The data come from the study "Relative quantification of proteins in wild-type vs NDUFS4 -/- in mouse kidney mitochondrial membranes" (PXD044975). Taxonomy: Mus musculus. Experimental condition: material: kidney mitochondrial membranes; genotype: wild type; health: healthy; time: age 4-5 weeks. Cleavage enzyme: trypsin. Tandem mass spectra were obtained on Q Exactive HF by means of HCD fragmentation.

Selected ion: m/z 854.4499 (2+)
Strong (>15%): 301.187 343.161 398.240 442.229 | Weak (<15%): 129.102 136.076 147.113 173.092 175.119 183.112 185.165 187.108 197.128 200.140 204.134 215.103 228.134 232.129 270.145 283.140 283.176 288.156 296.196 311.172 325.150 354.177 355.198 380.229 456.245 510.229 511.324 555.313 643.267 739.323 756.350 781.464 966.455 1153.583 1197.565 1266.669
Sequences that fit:
1) DVQVIDEQGNVLPPGK - 0.99
Modifications: none | Molecular formula: C74H122N20O26 | Calculated monoisotopic mass: 1706.8839 Da | Precursor mass error: +0.8 ppm | Share of listed intensity explained: 82% | Backbone bonds with an ion: 9 of 15 | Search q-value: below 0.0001 | Source protein: Acyl-coenzyme A synthetase ACSM2, mitochondrial (Acsm2, Q8K0L3) | Location: 392-407 | Taxon: Mus musculus | Peptide ends: one end was not made by the enzyme | Order not shown by the fragments: D1-V2, D6-V11
Assigned peaks:
- y1-H2O, 129.10
- y1, 147.11
- a2, 187.11
- internal-VQ-CO, 200.14
- y2, 204.13
- b2, 215.10
- internal-VQ, 228.13
- y3-H2O, 283.18
- y3, 301.19
- b3-H2O, 325.15
- b3, 343.16
- y4-H2O, 380.23
- y4, 398.24
- b4, 442.23
- internal-QVID, 456.25
- y5, 511.32
- b5, 555.31
- b9-H2O, 966.46
- y11, 1153.58
- b11, 1197.57
- y12, 1266.67